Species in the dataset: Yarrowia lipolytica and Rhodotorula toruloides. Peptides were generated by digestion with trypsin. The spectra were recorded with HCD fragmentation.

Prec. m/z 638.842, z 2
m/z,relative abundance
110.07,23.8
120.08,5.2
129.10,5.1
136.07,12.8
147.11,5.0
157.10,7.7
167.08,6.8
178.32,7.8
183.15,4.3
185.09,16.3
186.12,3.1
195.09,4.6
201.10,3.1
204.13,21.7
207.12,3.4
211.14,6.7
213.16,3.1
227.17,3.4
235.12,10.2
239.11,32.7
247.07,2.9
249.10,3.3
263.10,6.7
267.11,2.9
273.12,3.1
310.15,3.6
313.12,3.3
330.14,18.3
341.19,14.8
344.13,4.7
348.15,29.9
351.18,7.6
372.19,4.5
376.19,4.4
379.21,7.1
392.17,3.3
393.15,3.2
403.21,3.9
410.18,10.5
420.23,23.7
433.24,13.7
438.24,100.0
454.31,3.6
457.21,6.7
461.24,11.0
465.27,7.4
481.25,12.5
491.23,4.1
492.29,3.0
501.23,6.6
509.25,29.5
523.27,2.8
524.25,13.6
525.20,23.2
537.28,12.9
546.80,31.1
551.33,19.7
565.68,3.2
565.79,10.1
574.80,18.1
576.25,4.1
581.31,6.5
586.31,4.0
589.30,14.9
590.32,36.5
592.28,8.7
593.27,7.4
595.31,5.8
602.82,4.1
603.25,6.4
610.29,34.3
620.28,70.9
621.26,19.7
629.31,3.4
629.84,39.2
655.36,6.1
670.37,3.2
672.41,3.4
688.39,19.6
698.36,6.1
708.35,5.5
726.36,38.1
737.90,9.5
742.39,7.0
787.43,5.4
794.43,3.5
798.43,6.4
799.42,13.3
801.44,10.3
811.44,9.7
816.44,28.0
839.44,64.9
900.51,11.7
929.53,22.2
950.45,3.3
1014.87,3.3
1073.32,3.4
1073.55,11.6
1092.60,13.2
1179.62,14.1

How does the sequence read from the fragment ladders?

Precursor m/z 638.842, charge 2+, neutral mass 1275.669 Da.

y series (read from the C-terminus; start 19.018, water plus a proton):
y1 147.11: +128.09 = K
y2 204.13: +57.02 = G
y3 341.19: +137.06 = H
y4 438.24: +97.05 = P
y5 551.33: +113.09 = L/I
y6 688.39: +137.06 = H
y7 816.44: +128.05 = Q
y8 929.53: +113.09 = L/I
y9 1092.60: +163.07 = Y
y10 1179.62: +87.02 = S
Taking the last y ion from MH+ leaves 97.06 = P

Series: b; read from: N-terminus; start: a proton (1.007):
b2 185.09: +184.08 = a mass that would fit P + S
b3 348.15: +163.06 = Y
b4 461.24: +113.09 = L/I
b5 589.30: +128.06 = Q
b6 726.36: +137.06 = H
b7 839.44: +113.08 = L/I
b9 1073.55: +234.11 = a mass that would fit A + Y, or F + S, or H + P
Delta mass, final b ion to full peptide (MH+ minus water): 185.12 = a mass that would fit G + K

Sequence matched: PSYIQHIPHGK (theoretical mass 1275.672 Da). These steps cannot tell L from I.

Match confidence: 0.99
Fragment assignments:
| m/z | ion |
|---|---|
| 438.24 | y4 |
| 839.44 | b7 |
| 629.84 | parent-H2O++ |
| 726.36 | b6 |
| 590.32 | y10++ |
| 546.80 | y9++ |
| 348.15 | b3 |
| 816.44 | y7 |
| 110.07 | imm H |
| 420.23 | y4-H2O |
| 929.53 | y8 |
| 204.13 | y2 |
| 551.33 | y5 |
| 688.39 | y6 |
| 330.14 | b3-H2O |
| 185.09 | b2 |
| 589.30 | b5 |
| 341.19 | y3 |
| 1179.62 | y10 |
| 433.24 | a4 |
| 799.42 | y7-NH3 |
| 1092.60 | y9 |
| 537.28 | b9++ |
| 136.07 | imm Y |
| 1073.55 | b9 |
| 461.24 | b4 |
| 565.79 | b10++ |
| 811.44 | a7 |
| 157.10 | a2 |
| 465.27 | y8++ |
| 379.21 | internal IQH |
| 167.08 | b2-H2O |
| 211.14 | internal IP |
| 581.31 | y10-H2O++ |
| 698.36 | a6 |
| 708.35 | b6-H2O |
| 129.10 | y1-H2O |
| 147.11 | y1 |
| 195.09 | internal HG |
| 183.15 | internal IP-CO |
| 186.12 | y2-H2O |
| 492.29 | internal IQHI |